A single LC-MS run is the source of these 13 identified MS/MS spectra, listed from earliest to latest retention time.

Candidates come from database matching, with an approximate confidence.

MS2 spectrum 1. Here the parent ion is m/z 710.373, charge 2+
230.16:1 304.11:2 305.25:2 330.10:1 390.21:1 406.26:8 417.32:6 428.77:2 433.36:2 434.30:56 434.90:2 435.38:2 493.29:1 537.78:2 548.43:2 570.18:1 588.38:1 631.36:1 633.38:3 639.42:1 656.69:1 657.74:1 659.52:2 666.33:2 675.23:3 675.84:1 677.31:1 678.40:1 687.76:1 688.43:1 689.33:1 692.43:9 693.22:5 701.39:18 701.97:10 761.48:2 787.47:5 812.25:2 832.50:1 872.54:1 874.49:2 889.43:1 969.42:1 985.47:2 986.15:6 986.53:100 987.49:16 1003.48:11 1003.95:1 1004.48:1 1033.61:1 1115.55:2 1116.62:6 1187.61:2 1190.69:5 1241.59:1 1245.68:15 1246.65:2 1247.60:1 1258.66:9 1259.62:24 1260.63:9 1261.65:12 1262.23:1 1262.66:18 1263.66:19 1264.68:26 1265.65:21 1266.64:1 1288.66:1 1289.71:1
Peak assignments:
- y2, 304.11
- a1, 406.26
- y3, 417.32
- b1, 434.30
- y5, 633.38
- b4, 659.52
- precursor-H2O²⁺, 701.39
- y6, 761.48
- b5, 787.47
- y9, 986.53
- y9+i, 987.49
- b7, 1003.48
- b8, 1116.62
- b9, 1245.68
- b9+i, 1246.65
Top hit: [+304.2071]-EPGAQSEIER (secure, 99%)
Calculated mass: 1418.7326 Da
Order not shown by the fragments: P2-A4, S6-E7

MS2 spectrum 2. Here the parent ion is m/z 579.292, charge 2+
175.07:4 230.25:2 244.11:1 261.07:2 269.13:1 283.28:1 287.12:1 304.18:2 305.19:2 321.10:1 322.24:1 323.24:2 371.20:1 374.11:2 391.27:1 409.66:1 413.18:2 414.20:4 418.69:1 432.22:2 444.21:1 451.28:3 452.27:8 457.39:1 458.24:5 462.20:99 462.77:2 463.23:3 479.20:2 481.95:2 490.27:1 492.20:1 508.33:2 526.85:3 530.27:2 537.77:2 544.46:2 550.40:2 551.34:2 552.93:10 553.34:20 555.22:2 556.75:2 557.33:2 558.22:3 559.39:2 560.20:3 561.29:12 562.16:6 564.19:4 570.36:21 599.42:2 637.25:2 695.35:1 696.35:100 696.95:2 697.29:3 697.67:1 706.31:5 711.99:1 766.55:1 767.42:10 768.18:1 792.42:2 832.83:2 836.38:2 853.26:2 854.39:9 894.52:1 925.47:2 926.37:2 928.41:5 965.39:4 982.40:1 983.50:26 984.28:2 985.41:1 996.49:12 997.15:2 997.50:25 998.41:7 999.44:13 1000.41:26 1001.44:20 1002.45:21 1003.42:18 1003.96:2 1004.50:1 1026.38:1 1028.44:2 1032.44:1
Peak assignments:
- y1, 175.07
- b1, 452.27
- y4, 462.20
- a2, 553.34
- y5-NH3, 560.20
- precursor-H2O²⁺, 570.36
- b3, 696.35
- y6, 706.31
- b4, 767.42
- b5, 854.39
- b6-H2O, 965.39
- b6, 983.50
Top hit: [+304.2071]-FEDASER (secure, 99%)
Calculated mass: 1156.5685 Da
Order not shown by the fragments: E2-D3

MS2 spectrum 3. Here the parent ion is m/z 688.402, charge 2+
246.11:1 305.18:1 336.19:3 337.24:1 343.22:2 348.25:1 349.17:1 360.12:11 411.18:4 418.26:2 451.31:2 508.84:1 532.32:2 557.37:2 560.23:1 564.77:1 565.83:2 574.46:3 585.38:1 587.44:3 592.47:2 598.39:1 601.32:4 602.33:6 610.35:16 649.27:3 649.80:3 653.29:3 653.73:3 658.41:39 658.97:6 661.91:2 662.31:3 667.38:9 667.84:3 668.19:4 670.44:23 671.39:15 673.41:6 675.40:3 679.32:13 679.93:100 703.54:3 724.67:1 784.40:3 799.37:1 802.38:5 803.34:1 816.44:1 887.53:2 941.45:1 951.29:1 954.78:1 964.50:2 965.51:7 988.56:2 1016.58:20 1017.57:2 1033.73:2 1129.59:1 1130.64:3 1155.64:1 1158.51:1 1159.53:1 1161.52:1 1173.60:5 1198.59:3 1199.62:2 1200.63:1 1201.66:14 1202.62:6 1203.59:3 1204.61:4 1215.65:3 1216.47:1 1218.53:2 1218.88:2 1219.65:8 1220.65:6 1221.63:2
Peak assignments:
- y3-NH3, 343.22
- y3, 360.12
- b1, 418.26
- b2, 574.46
- y6, 673.41
- a3, 675.40
- precursor-H2O²⁺, 679.32
- b3, 703.54
- y7-H2O, 784.40
- y7, 802.38
- y7+i, 803.34
- b6, 1016.58
- b6+i, 1017.57
- b7, 1130.64
- b8, 1201.66
- b8+i, 1202.62
Top hit: [+304.2071]-LRELAENAR (secure, 99%)
Calculated mass: 1374.7904 Da
Order not shown by the fragments: L4-E6

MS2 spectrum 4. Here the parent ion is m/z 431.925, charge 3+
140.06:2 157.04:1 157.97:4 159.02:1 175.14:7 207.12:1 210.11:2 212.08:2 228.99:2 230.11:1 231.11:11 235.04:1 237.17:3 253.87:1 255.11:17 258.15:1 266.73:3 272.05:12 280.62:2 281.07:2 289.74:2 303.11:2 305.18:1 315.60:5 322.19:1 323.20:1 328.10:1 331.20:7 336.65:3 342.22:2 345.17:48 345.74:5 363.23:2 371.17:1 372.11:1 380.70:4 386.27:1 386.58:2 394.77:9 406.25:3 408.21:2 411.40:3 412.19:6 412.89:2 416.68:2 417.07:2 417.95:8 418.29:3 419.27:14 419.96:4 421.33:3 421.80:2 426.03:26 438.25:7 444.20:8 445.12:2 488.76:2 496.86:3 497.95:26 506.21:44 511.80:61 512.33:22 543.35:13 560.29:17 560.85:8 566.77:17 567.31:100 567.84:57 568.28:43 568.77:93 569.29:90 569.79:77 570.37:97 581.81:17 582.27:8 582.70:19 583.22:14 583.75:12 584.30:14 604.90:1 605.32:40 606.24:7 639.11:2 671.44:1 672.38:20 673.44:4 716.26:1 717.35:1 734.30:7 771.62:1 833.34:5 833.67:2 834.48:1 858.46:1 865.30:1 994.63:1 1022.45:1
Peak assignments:
- y1-NH3, 157.97
- y1, 175.14
- y3²⁺, 210.11
- b1²⁺, 231.11
- y2-NH3, 255.11
- y2, 272.05
- b3²⁺, 345.17
- b4²⁺, 394.77
- y3, 419.27
- precursor-H2O³⁺, 426.03
- b5²⁺, 438.25
- y4, 506.21
- b6²⁺, 511.80
- b2-NH3, 543.35
- b2 or b7²⁺, 560.29
- y5, 605.32
- y5+i, 606.24
- b3-NH3, 672.38
- b3-NH3+i, 673.44
- y6, 734.30
- y7, 833.34
Top hit: [+304.2071]-RVEVSFPR (secure, 99%)
Calculated mass: 1292.7526 Da
Order not shown by the fragments: none

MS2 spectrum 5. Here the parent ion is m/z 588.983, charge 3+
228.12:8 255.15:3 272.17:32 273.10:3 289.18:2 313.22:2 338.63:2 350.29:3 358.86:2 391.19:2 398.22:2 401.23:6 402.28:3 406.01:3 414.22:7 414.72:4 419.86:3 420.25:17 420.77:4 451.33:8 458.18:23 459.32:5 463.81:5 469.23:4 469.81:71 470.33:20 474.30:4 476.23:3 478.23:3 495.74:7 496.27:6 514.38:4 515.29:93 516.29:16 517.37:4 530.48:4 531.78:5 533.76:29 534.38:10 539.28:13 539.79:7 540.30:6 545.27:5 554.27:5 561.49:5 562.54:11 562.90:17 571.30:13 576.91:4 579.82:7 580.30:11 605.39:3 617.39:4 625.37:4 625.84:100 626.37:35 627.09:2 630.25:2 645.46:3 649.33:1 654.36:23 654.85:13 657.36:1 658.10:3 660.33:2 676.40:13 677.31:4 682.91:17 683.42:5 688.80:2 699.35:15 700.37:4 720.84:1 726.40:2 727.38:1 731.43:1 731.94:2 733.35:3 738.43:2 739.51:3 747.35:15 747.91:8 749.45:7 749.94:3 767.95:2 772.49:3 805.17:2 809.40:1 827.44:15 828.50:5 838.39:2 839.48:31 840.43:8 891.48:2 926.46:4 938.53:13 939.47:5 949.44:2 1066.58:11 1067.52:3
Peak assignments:
- y2-NH3, 255.15
- y2, 272.17
- y7²⁺, 350.29
- y3, 401.23
- y8²⁺, 414.22
- b4²⁺, 420.25
- y4, 458.18
- y4+i, 459.32
- y9²⁺, 463.81
- b5²⁺, 469.81
- y5, 515.29
- y5+i, 516.29
- b6²⁺, 533.76
- y10²⁺, 545.27
- b2, 605.39
- b8²⁺, 625.84
- b9²⁺, 654.36
- b3, 676.40
- b3+i, 677.31
- b10²⁺, 682.91
- y7, 699.35
- y7+i, 700.37
- b11²⁺, 747.35
- y8, 827.44
- y8+i, 828.50
- b4, 839.48
- b4+i, 840.43
- y9, 926.46
- b5, 938.53
- b5+i, 939.47
- b6, 1066.58
- b6+i, 1067.52
Top hit: [+304.2071]-WNAYVQLAGGEPR (secure, 99%)
Calculated mass: 1763.9280 Da
Order not shown by the fragments: W1-N2, L7-A8, P12-R13

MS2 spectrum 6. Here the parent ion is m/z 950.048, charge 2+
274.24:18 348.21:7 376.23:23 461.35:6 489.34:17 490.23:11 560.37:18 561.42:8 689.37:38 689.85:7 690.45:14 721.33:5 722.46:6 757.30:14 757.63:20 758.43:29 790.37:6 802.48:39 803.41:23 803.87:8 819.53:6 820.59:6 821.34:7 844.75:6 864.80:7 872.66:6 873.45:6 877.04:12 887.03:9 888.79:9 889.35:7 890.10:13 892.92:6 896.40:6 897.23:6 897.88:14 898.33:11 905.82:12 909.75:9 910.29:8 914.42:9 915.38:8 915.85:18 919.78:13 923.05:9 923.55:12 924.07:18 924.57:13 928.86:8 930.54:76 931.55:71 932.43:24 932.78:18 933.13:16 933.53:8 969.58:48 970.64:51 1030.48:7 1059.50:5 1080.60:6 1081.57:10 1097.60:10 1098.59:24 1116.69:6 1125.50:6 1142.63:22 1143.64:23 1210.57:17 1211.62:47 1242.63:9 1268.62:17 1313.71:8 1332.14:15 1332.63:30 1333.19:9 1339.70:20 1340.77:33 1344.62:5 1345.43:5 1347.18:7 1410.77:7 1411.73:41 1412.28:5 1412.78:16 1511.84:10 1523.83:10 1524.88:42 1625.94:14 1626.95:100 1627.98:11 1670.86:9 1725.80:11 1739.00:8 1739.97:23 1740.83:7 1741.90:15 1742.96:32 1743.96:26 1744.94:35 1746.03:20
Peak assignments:
- y2, 274.24
- a1, 348.21
- b1, 376.23
- a2, 461.35
- b2, 489.34
- b3, 560.37
- b3+i, 561.42
- b4, 689.37
- y7, 757.30
- b5, 802.48
- b5+i, 803.41
- b6, 930.54
- y9, 969.58
- y10-NH3, 1080.60
- y10, 1097.60
- b8-NH3, 1125.50
- b8, 1142.63
- y11, 1210.57
- y12, 1339.70
- y13, 1410.77
- b11, 1411.73
- y14, 1523.83
- b13, 1625.94
Top hit: [+304.2071]-ALAELQPDVAVVDVR (secure, 99%)
Calculated mass: 1898.0798 Da
Order not shown by the fragments: P7-D8, V9-V11, V12-D13, V14-R15

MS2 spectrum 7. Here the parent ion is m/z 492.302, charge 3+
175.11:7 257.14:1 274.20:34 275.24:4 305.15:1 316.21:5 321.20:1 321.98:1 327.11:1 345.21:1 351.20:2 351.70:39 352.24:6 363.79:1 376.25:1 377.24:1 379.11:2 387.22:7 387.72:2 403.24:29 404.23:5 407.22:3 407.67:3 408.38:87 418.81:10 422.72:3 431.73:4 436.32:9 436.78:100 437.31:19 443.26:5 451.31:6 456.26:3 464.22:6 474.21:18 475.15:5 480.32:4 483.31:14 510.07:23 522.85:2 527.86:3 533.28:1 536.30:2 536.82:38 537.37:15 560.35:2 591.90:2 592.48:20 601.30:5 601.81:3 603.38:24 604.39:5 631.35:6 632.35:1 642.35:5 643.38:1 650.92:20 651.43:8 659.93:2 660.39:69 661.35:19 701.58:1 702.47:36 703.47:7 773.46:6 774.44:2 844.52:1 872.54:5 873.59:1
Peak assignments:
- y1, 175.11
- y2, 274.20
- b5²⁺, 351.70
- y7²⁺, 387.22
- y3, 403.24
- y3+i, 404.23
- b6²⁺, 408.38
- y8²⁺, 422.72
- b7²⁺, 436.78
- b9-H2O²⁺, 527.86
- b9²⁺, 536.82
- b3, 560.35
- b10-H2O²⁺, 592.48
- y5, 603.38
- y5+i, 604.39
- b4, 631.35
- b4+i, 632.35
- b11²⁺, 650.92
- y6, 660.39
- y6+i, 661.35
- b5, 702.47
- b5+i, 703.47
- y7, 773.46
- y7+i, 774.44
- y8, 844.52
- b7, 872.54
- b7+i, 873.59
Top hit: [+304.2071]-AIAAALGLSEVR (secure, 98%)
Calculated mass: 1473.8840 Da
Order not shown by the fragments: A1-A3, L8-S9

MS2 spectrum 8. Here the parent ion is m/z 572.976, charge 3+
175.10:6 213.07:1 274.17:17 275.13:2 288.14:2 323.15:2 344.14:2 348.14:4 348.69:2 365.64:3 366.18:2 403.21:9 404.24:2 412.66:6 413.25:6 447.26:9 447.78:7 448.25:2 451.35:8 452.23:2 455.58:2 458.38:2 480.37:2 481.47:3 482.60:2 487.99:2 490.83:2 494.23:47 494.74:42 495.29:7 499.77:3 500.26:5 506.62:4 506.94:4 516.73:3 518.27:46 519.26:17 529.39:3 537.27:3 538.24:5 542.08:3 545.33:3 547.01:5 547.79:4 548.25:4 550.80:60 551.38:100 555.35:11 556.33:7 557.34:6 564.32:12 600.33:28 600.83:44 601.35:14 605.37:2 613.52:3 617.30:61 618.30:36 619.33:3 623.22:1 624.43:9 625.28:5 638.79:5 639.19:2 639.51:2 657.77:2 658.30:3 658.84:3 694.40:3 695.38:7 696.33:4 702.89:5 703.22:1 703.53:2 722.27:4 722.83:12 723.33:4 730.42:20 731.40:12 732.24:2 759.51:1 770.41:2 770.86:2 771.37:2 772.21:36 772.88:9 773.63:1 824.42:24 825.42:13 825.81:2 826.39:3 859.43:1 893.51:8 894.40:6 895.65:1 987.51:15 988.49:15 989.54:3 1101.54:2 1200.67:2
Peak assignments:
- y1, 175.10
- y2, 274.17
- y6²⁺, 365.64
- y3, 403.21
- y3+i, 404.24
- y7²⁺, 447.26
- b6²⁺, 494.23
- y4-H2O, 500.26
- y4, 518.27
- y4+i, 519.26
- b7²⁺, 550.80
- b8²⁺, 600.83
- y5, 617.30
- b3, 624.43
- b4, 695.38
- b4+i, 696.33
- b10²⁺, 722.83
- y6, 730.42
- y6+i, 731.40
- b11²⁺, 772.21
- b5, 824.42
- b5+i, 825.42
- y7, 893.51
- b6, 987.51
Top hit: [+304.2071]-YGVAEYLVDEVR (secure, 99%)
Calculated mass: 1715.9055 Da
Order not shown by the fragments: Y1-V3

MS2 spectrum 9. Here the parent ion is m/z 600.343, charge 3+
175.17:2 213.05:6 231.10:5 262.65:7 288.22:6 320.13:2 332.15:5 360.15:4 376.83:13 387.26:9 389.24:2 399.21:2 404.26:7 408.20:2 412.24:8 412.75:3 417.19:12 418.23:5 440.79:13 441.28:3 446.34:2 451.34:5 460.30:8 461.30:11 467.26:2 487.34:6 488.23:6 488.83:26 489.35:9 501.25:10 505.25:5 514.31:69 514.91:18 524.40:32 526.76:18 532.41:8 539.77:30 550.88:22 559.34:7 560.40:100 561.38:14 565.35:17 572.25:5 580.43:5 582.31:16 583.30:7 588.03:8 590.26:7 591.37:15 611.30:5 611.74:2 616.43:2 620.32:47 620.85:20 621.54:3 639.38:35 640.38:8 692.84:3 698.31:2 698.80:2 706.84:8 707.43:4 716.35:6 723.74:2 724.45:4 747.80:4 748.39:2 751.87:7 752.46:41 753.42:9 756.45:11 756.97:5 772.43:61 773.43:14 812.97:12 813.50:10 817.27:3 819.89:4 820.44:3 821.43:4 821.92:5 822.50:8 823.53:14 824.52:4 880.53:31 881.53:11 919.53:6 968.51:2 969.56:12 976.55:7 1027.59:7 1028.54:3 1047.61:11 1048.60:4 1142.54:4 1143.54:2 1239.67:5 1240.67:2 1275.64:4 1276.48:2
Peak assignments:
- y1, 175.17
- y4²⁺, 262.65
- y2, 288.22
- y6²⁺, 376.83
- y3, 387.26
- b1, 404.26
- y7²⁺, 412.24
- y8²⁺, 440.79
- b2, 461.30
- b7²⁺, 488.83
- y9²⁺, 514.31
- y4, 524.40
- a3, 532.41
- b3, 560.40
- b3+i, 561.38
- y11²⁺, 620.32
- y5, 639.38
- y5+i, 640.38
- y6, 752.46
- y6+i, 753.42
- b12²⁺, 756.45
- b5, 772.43
- b5+i, 773.43
- b13²⁺, 812.97
- y7, 823.53
- y7+i, 824.52
- y8, 880.53
- y8+i, 881.53
- b6, 919.53
- b7, 976.55
- y9, 1027.59
- y9+i, 1028.54
- b8, 1047.61
- b8+i, 1048.60
- y10, 1142.54
- y10+i, 1143.54
- y11, 1239.67
- y11+i, 1240.67
- b10, 1275.64
- b10+i, 1276.48
Top hit: [+304.2071]-VGVPDFGALDHVLR (secure, 99%)
Calculated mass: 1798.0062 Da
Order not shown by the fragments: none

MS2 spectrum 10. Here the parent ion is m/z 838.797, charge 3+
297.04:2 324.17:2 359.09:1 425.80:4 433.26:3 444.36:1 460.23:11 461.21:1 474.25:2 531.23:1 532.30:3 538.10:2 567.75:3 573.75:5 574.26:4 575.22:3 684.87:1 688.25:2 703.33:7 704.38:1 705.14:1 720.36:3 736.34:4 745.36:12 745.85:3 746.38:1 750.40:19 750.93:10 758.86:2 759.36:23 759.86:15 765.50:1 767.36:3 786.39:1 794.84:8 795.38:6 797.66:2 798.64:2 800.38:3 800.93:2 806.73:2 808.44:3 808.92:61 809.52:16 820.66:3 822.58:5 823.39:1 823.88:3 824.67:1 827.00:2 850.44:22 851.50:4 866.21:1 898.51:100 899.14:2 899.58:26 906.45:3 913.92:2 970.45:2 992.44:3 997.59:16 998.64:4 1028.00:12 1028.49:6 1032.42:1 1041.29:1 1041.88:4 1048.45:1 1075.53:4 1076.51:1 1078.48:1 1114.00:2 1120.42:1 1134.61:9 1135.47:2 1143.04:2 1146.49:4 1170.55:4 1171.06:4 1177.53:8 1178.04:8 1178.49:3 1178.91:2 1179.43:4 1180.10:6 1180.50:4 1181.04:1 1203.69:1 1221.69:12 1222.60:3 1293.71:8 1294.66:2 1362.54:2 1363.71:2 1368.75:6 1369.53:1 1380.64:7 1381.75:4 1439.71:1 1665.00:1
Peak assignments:
- b1, 433.26
- y4, 460.23
- y4+i, 461.21
- b2, 532.30
- y10²⁺, 567.75
- y6, 688.25
- b4, 703.33
- b4+i, 704.38
- y13²⁺, 720.36
- b11-H2O²⁺, 750.40
- b11²⁺, 759.36
- b12²⁺, 808.92
- y15-H2O²⁺, 823.88
- b5, 850.44
- b5+i, 851.50
- y8, 898.51
- y16²⁺, 906.45
- b14²⁺, 913.92
- y9, 997.59
- y9+i, 998.64
- b16²⁺, 1028.00
- b7, 1075.53
- b7+i, 1076.51
- b18²⁺, 1114.00
- y10, 1134.61
- y10+i, 1135.47
- b8, 1146.49
- b19²⁺, 1170.55
- y11, 1221.69
- y11+i, 1222.60
- b9, 1293.71
- b9+i, 1294.66
- b10-NH3, 1363.71
- y12, 1368.75
- b10, 1380.64
- b10+i, 1381.75
Top hit: [+304.2071]-QVGNFPQAFSHVPLIDTALR (secure, 99%)
Calculated mass: 2513.3715 Da
Order not shown by the fragments: G3-N4, P6-Q7, P13-L14, I15-D16, T17-A18

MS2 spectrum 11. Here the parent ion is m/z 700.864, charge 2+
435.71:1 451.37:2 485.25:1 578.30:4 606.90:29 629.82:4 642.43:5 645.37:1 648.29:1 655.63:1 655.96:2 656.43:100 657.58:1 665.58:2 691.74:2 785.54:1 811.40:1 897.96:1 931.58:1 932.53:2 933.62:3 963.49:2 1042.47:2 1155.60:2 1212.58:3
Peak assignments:
- b7²⁺, 606.90
- precursor-H2O²⁺, 691.74
- y8, 933.62
- b5, 1042.47
- b6, 1155.60
- b7, 1212.58
Top hit: [+304.2071]-YVWC[+57.0215]ELGVA (probable, 90%)
Calculated mass: 1399.7131 Da
Order not shown by the fragments: V2-E5, V8-A9

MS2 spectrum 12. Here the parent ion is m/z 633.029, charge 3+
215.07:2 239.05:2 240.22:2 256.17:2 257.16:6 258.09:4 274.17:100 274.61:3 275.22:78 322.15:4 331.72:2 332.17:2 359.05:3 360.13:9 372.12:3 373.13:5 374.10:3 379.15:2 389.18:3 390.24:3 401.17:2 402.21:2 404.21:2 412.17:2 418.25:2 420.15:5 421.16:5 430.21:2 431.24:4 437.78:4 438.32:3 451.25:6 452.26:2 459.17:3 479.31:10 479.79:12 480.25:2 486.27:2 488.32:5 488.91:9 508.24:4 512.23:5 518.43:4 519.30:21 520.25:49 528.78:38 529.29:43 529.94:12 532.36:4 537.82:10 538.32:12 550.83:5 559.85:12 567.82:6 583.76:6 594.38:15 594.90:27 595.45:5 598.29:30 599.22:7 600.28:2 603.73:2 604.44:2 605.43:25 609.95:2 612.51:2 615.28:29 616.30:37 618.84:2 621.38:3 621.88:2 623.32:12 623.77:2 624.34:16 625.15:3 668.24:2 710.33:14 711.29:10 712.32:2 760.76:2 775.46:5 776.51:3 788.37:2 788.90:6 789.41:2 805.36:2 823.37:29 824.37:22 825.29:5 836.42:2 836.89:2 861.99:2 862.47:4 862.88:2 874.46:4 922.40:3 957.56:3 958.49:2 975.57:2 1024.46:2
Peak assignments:
- y2, 322.15
- y3, 379.15
- y4, 508.24
- b7-H2O²⁺, 529.29
- b7²⁺, 538.32
- b8²⁺, 594.38
- y5-H2O, 605.43
- y5, 623.32
- y6, 710.33
- b4, 775.46
- b4+i, 776.51
- y7, 823.37
- b5, 874.46
- y8, 922.40
Top hit: [+304.2071]-IFPIVTVISDEGFR (probable, 90%)
Calculated mass: 1896.0681 Da
Order not shown by the fragments: I1-I4, F13-R14

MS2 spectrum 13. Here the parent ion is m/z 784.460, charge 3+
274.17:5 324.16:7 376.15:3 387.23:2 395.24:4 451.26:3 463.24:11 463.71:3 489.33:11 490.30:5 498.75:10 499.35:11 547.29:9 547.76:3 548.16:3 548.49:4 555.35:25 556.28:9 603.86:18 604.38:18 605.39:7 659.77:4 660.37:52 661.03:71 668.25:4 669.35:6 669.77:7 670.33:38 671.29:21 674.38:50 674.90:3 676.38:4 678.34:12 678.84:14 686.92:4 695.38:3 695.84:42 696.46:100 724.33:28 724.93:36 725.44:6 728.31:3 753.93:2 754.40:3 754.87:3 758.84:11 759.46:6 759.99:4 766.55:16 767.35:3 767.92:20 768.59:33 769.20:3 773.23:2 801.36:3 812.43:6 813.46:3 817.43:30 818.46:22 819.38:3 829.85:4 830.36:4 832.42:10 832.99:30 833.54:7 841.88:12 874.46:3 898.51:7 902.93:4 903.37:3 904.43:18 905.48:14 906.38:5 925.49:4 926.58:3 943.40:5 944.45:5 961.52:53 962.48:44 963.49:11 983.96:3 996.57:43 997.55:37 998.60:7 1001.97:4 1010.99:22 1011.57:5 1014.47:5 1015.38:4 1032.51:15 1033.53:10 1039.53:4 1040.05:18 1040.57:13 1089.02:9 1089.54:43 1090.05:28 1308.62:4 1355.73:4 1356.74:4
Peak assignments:
- y2, 274.17
- b1, 376.15
- y3, 387.23
- b6²⁺, 463.24
- b2, 489.33
- b2+i, 490.30
- b7²⁺, 498.75
- b8²⁺, 547.29
- y5, 555.35
- y5+i, 556.28
- b9²⁺, 603.86
- b10²⁺, 660.37
- y6, 670.33
- y6+i, 671.29
- y13²⁺, 678.84
- b11²⁺, 695.84
- b12²⁺, 724.93
- b13-H2O²⁺, 758.84
- b13²⁺, 767.92
- b5, 812.43
- b5+i, 813.46
- y7, 817.43
- b14-H2O²⁺, 832.42
- b14²⁺, 841.88
- y8, 904.43
- b6, 925.49
- b6+i, 926.58
- y9, 961.52
- b7, 996.57
- y10-H2O, 1014.47
- y10-H2O+i, 1015.38
- y10, 1032.51
- y10+i, 1033.53
- b18²⁺, 1040.05
- b19²⁺, 1089.54
- y13, 1355.73
- y13+i, 1356.74
Top hit: [+304.2071]-ALPPELAPLLAGSFDPALVR (secure, 99%)
Calculated mass: 2350.3585 Da
Order not shown by the fragments: P3-E5, P16-A17

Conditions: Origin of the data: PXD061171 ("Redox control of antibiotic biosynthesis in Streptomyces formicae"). Sample: Streptomyces formicae. Recorded for this sample: material: whole-cell biomass; medium: SFM agar; time: 5 days growth. Peptides were generated by digestion with trypsin. Acquisition details: instrument Orbitrap Eclipse, fragmentation CID. Fragments were measured at unit resolution, so match them within 0.5 m/z.